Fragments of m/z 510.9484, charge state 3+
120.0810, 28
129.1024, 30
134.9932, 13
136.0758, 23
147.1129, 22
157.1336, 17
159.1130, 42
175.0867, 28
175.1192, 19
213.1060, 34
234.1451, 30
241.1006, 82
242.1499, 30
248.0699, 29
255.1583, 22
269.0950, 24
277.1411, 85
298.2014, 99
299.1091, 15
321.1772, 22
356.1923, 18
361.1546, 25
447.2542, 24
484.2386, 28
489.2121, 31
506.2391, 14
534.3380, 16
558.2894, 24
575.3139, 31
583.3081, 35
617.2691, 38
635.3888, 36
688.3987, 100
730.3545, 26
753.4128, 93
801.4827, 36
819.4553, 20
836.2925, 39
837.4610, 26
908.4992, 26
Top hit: SC[Carbamidomethyl]LQQLILQNVSK
Estimated confidence: 0.99
Modified residues: carbamidomethylation on C2 | Elemental formula: C65H115N19O21S | Error: -0.1 ppm | Protein: ADP-ribosylation factor guanine nucleotide-exchange factor SEC7 (SEC7, P11075) | Position in protein: 1662-1674 | Observed mass: 1529.823 Da | Residues the ladder does not order: S1-C2, N10-V11
Assignments: 688.3987 (y6), 617.2691 (b5), 801.4827 (y7), 489.2121 (b4), 575.3139 (y5), 129.1024 (y1-H2O), 234.1451 (y2), 248.0699 (b2), 730.3545 (b6), 361.1546 (b3), 447.2542 (y4), 558.2894 (y5-NH3), 147.1129 (y1), 356.1923 (internal-LQN)

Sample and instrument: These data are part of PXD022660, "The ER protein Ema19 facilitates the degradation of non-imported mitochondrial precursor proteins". The study covers Chlamydomonas reinhardtii and Saccharomyces cerevisiae. Recorded for this sample: material: cell lysate; medium: full medium with 2% glucose; extract: GFP-Trap co-immunoprecipitation, on-bead tryptic digest. The proteins were cleaved with trypsin. Analysis was carried out on Q Exactive HF. The software merged each recognised isotope cluster into one peak at charge 1.